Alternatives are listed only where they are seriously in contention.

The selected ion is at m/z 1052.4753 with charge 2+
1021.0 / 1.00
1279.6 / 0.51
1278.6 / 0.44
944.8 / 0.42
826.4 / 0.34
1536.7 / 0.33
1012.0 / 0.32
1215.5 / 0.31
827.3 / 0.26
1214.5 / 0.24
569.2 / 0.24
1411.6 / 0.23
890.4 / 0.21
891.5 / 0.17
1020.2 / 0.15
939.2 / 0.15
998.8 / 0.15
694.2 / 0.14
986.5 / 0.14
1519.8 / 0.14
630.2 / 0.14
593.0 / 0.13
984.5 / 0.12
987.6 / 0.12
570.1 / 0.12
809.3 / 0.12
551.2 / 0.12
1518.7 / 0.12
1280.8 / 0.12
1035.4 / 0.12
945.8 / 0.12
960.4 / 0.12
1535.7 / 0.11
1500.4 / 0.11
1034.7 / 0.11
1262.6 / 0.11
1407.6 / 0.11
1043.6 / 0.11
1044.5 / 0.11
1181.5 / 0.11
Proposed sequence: HSQTDQEPMC[Carbamidomethyl]PVGM[Oxidation]NK[TMT6plex] 85%
Mods: carbamidomethylation on C10, oxidation on M14 and a TMT 6/10/11-plex tag on K16; Molecular formula: C82[13C]4H139N24[15N]O30S3; Calculated monoisotopic mass: 2102.9386 Da; Precursor mass error: -1.2 ppm; Cleavages seen: 6 of 15; Neutral mass: 2102.936 Da
Labelled peaks: b5-H2O 551.2 | b5 569.2 | y4 694.2 | b7-NH3 809.3 | b7 826.4 | y6 890.4 | parent-H2O^2 1043.6 | y8 1181.5 | b10 1214.5 | y9 1278.6 | y10 1407.6 | y11-NH3 1518.7 | y11-NH3+i 1519.8 | y11 1535.7

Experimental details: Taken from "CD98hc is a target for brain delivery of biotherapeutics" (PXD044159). Organism(s): Homo sapiens. Peptides were produced with trypsin as the protease. The instrument in this experiment was Orbitrap Fusion; ions were fragmented by CID. Fragment tolerance: 0.5 m/z.